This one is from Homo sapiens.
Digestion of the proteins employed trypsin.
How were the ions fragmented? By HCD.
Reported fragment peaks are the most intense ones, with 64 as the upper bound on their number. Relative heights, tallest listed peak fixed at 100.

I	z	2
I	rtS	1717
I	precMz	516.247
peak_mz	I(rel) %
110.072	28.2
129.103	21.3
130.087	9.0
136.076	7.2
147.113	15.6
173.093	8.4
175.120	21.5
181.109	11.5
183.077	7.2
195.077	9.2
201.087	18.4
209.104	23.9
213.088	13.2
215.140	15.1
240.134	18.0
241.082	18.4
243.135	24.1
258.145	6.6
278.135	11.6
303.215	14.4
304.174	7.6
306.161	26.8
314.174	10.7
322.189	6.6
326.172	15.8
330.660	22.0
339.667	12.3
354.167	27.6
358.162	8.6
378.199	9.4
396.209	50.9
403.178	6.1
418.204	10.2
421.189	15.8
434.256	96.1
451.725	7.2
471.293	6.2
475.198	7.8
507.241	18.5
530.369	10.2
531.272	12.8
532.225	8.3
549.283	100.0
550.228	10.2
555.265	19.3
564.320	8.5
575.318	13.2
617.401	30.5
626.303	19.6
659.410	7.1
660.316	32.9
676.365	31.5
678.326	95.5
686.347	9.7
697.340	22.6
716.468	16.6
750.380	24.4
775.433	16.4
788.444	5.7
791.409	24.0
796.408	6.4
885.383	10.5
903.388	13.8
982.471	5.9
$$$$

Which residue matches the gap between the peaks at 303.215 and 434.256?
Observed 131.041, residue mass 131.040, matched to methionine (M).

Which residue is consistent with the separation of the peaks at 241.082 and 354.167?
They sit 113.085 apart, and that matches leucine or isoleucine (L/I) (residue mass 113.084).

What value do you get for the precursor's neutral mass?
First m/z − 1.00728, then × 2: 1030.479 Da.

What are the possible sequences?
{"[Gln->pyro-Glu]-QELEDMRK": "confident, 99%"}

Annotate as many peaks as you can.
  147.113 y1
  303.215 y2
  434.256 y3
  549.283 y4
  678.326 y5
  339.667 y5 2+
  791.409 y6
  396.209 y6 2+
  241.082 b2
  354.167 b3
  885.383 b7
  129.103 y1-H2O
  130.087 y1-NH3
  531.272 y4-H2O
  660.316 y5-H2O
  330.660 y5-H2O 2+
  451.725 y7-H2O 2+
  213.088 a2
  326.172 a3
  507.241 p-H2O 2+
  215.140 EL-CO internal
  243.135 EL internal
  358.162 LED internal
  403.178 DMR internal

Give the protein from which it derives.
Coiled-coil domain-containing protein 91 (CCDC91, Q7Z6B0), residues 197 to 204.

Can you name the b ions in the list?
b2, b3 and b7.

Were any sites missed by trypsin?
The count is 1, after R7.

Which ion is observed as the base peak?
It is y4 at m/z 549.283: the last 4 residues (DMRK), charge 1+.